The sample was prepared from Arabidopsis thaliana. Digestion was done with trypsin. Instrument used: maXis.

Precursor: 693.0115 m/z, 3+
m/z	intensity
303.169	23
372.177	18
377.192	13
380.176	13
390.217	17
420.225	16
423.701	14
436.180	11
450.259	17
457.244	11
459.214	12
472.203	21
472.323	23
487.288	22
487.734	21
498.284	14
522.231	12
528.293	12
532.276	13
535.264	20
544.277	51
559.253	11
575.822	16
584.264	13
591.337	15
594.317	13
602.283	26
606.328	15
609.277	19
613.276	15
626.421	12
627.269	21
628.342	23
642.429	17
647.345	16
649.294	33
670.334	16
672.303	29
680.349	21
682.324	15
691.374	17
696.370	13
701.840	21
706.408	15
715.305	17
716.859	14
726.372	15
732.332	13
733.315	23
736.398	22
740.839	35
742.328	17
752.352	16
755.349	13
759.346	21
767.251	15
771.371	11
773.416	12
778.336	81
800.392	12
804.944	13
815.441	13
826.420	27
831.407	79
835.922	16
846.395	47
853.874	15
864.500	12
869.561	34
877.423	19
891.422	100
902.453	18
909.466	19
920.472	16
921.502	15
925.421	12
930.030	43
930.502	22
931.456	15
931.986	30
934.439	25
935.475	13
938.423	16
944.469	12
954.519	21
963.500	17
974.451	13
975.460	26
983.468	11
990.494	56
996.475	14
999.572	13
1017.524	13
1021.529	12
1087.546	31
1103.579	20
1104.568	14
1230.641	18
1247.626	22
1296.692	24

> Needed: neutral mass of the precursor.
2076.013 Da [(m/z − 1.00728) × 3].

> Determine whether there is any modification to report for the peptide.
No, none to report.

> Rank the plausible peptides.
* SSKPDSMLQLVLENDWSK (0.99)

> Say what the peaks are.
y3 +WSK at 420.225; y5 +ND at 649.294; y6 +E at 778.336; y7 +L at 891.422; y8 +V at 990.494; y9 +L at 1103.579; b3 +SSK at 303.169; b6 +PDS at 602.283; b7 +M at 733.315; b8 +L at 846.395; b8^2 at 423.701; b9 +Q at 974.451; b9^2 at 487.734; b10 +L at 1087.546; b10^2 at 544.277; b6-H2O at 584.264; b7-H2O at 715.305; b10-H2O^2 at 535.264; internal-LEND at 472.203; internal-PDSMLQ at 672.303

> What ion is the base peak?
The ion at m/z 891.422 is y7, corresponding to the last 7 residues (LENDWSK), charge 1+.